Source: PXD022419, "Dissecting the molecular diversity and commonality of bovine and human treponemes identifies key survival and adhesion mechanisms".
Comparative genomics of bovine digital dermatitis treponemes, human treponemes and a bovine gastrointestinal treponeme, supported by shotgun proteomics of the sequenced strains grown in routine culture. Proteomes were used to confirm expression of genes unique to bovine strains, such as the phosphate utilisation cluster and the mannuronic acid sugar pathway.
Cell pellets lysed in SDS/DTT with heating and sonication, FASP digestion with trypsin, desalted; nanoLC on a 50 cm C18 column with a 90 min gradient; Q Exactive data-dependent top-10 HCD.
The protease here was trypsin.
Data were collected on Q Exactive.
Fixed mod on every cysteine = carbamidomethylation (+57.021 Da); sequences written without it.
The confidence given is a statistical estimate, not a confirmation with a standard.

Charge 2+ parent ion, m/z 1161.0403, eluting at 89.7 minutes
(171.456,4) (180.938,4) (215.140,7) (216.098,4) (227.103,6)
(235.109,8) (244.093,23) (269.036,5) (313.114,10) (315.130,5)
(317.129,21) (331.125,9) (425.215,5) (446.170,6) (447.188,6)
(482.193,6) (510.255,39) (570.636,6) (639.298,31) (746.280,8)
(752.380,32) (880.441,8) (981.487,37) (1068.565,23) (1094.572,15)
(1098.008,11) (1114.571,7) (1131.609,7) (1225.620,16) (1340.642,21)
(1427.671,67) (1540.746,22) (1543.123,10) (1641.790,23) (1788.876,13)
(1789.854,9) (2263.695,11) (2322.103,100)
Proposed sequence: MANESFTLSDMLTQLESFEK, 0.99
Mods: none; Molecular formula: C100H157N23O36S2; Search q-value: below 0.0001; Protein match: Signal recognition particle protein (ffh, A0A0B7GUU0); Measured neutral mass: 2320.066 Da
Assignments: 510.255: y4; 639.298: y5; 752.380: y6; 880.441: y7; 981.487: y8; 1094.572: y9; 1225.620: y10; 1340.642: y11; 1427.671: y12; 1540.746: y13; 1641.790: y14; 1788.876: y15; 317.129: b3; 446.170: b4; 215.140: internal TL; 216.098: internal NE-CO; 235.109: internal SF; 244.093: internal NE; 313.114: internal NES-H2O; 315.130: internal ANE; 331.125: internal NES; 447.188: internal LSDM